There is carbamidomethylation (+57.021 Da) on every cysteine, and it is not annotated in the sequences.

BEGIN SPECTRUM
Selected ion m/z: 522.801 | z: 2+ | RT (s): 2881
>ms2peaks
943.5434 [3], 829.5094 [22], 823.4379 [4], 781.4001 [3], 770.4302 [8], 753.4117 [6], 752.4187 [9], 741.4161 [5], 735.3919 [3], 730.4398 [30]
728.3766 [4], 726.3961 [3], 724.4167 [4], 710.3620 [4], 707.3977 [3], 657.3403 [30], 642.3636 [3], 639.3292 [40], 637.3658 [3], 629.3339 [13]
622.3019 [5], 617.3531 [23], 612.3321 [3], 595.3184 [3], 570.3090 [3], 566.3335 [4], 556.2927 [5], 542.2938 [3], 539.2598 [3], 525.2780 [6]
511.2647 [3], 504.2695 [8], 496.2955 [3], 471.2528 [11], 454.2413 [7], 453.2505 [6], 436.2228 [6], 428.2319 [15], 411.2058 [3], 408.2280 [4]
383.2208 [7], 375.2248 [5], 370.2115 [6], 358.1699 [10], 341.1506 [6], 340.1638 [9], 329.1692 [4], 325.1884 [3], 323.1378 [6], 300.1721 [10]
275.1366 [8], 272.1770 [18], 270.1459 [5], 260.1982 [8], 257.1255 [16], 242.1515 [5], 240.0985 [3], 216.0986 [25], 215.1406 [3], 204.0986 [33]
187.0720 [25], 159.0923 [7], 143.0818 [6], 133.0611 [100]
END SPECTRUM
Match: TNVLIEDLK [confident]
Monoisotopic mass: 1043.5863 Da
Share of listed intensity explained: 21%
Bonds covered: 7 of 8
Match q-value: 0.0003
Protein: Tyrosine--tRNA ligase (tyrS, Q99TD5)
Species: Staphylococcus aureus
Observed mass: 1043.587 Da
Residues whose order the peaks leave open: L8-K9
Fragment matches: 260.1982 [y2], 375.2248 [y3], 504.2695 [y4], 617.3531 [y5], 730.4398 [y6], 829.5094 [y7], 943.5434 [y8], 216.0986 [b2], 300.1721 [y5-18^2+]

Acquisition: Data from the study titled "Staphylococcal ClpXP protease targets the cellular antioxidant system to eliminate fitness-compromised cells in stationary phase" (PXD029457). Material from Staphylococcus aureus was analysed. Protease for the digest: trypsin. The mass spectrometer was Orbitrap Fusion Lumos.